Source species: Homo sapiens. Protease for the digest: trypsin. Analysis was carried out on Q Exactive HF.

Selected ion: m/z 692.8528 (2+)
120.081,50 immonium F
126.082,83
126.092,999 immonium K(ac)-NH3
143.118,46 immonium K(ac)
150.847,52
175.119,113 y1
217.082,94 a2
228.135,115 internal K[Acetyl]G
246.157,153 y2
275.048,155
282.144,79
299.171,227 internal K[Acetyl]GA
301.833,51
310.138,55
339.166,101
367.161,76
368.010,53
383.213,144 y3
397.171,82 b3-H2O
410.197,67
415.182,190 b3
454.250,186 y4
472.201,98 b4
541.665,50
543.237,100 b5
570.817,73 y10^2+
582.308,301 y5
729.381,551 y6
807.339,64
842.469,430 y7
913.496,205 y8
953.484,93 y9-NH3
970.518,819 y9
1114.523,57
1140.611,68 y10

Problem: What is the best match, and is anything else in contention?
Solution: DEK[Acetyl]GALFQAHAR
Confidence: 99%

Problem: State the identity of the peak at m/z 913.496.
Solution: What appears at m/z 913.496 is y8, namely the last 8 residues (ALFQAHAR), charge 1+.

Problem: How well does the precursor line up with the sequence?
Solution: Computed m/z 692.8520, giving +1.1 ppm error.

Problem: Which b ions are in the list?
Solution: b3, b4 and b5.

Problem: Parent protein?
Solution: Acyl-coenzyme A thioesterase 1 (ACOT1, Q86TX2), residues 40 to 51 (other genes whose proteins hold it: 1).